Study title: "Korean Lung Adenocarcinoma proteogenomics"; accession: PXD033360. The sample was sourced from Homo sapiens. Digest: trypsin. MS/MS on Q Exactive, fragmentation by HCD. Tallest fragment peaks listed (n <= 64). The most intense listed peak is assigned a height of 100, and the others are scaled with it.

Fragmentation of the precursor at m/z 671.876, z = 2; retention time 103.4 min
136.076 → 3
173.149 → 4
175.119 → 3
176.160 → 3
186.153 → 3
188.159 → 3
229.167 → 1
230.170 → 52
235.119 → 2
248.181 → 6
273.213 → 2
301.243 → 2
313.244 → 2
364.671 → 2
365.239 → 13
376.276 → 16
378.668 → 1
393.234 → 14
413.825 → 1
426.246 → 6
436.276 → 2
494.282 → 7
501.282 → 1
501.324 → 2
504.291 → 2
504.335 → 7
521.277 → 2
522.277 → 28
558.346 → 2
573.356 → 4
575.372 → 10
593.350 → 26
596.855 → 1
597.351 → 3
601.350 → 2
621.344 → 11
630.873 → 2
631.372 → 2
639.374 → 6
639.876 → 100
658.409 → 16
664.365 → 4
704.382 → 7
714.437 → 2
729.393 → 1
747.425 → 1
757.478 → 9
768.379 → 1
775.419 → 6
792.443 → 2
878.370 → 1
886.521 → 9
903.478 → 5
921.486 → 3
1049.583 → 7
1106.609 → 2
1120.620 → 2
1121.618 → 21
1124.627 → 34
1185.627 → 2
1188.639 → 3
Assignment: (+229.16)-YEVM(+15.99)AQK(+229.16) 0.99
Calculated monoisotopic mass: 1341.7368 Da; Explained intensity: 69%; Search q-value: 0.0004; Protein match: Keratin, type I cytoskeletal 20 (KRT20, P35900); Location: 246-252; Organism: Homo sapiens; Order not shown by the fragments: none
Fragment ions: immonium Y (136.076) | whole tag (230.170) | a1 (365.239) | y1 (376.276) | b1 (393.234) | a2 (494.282) | y2 (504.335) | b2 (522.277) | y3-NH3 (558.346) | y3 (575.372) | a3 (593.350) | b3 (621.344) | prec-CH4SO++ (639.876) | y4-CH4SO (658.409) | b4-CH4SO (704.382) | y5-CH4SO (757.478) | b4 (768.379) | b5-CH4SO (775.419) | y6-CH4SO (886.521) | b6-CH4SO (903.478)